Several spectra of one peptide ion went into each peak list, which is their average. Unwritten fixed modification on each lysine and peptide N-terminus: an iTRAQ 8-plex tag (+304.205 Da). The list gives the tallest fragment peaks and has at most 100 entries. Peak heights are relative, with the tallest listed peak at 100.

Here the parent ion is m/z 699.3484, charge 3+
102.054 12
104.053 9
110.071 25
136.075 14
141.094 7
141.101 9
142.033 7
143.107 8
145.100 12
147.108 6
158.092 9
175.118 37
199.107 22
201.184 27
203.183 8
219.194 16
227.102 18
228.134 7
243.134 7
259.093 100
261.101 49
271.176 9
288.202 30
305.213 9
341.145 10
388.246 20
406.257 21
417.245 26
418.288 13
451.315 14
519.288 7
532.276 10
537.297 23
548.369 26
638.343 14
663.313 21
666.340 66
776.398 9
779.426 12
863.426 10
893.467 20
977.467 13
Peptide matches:
- TMEINPENSIMDELR, 99%
Modified residues: only the fixed ones; Chemical formula: C80[13C]7H146N23[15N]O31S2
Fragment matches: imm(E) 102.05 | imm(M) 104.05 | y1-NH3 158.09 | y1 175.12 | internal-PE-CO 199.11 | internal-PE 227.10 | internal-IN 228.13 | internal-EI 243.13 | y2-NH3 271.18 | y2 288.20 | intact tag 305.21 | internal-NPE 341.15 | b1 406.26 | y3 417.25 | b2-H2O 519.29 | y4 532.28 | b2 537.30 | a3 638.34 | y5 663.31 | b3 666.34 | y6 776.40 | b4 779.43 | y7 863.43 | b5 893.47 | y8 977.47

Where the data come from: This sample is of Arabidopsis thaliana origin. For these spectra the fragmentation method was HCD.